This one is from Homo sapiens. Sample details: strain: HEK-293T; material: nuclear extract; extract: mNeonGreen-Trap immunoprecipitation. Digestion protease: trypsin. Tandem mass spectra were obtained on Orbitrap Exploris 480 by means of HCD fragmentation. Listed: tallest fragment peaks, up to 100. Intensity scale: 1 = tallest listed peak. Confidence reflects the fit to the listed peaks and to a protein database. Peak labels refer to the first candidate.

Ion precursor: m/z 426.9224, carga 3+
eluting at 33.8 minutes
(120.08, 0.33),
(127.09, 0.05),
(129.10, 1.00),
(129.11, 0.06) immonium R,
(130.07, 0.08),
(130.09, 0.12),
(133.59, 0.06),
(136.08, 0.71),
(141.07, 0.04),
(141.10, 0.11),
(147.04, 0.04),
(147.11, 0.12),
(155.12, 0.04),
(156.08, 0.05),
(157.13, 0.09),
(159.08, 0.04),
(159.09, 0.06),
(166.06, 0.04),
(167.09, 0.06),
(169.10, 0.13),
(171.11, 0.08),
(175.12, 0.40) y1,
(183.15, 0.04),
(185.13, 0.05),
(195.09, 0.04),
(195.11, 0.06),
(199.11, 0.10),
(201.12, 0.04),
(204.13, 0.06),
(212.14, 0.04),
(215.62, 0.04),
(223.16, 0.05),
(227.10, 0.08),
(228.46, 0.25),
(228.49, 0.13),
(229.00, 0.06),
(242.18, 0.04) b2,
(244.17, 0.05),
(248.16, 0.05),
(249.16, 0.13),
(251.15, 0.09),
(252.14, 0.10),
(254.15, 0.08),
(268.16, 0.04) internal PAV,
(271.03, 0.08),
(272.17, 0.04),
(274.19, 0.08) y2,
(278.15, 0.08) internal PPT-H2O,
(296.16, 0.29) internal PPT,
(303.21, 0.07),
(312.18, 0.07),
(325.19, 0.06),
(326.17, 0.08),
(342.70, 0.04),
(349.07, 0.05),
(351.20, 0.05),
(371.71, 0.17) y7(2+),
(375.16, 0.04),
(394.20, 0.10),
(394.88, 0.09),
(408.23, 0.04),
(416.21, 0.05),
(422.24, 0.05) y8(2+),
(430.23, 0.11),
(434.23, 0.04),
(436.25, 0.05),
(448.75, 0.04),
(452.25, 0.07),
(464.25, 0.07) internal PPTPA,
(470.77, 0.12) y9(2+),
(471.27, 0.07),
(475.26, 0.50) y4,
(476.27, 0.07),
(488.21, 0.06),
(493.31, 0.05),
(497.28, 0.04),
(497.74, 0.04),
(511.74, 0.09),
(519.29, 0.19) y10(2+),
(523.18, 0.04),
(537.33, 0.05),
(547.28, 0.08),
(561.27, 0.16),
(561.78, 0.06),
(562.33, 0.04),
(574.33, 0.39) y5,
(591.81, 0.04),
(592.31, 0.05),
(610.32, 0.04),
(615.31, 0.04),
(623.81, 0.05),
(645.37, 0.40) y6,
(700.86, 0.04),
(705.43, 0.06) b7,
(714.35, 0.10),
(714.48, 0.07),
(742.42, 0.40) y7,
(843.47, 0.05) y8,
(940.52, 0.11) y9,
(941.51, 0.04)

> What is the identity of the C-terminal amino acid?
Arginine, R.

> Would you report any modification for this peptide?
No modification to report.

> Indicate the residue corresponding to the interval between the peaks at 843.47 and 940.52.
They sit 97.05 apart, and that matches proline (P) (residue mass 97.05).

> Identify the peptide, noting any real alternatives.
IKPPTPAVSNVR
Chance of being right: 99%
Runners-up: n/a

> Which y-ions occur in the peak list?
y1, y2, y4, y5, y6, y7, y8, y9 and y10.

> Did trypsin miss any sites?
Zero.

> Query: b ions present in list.
b2 and b7.

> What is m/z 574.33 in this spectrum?
At m/z 574.33 the ion is y5, which denotes the last 5 residues (VSNVR), charge 1+.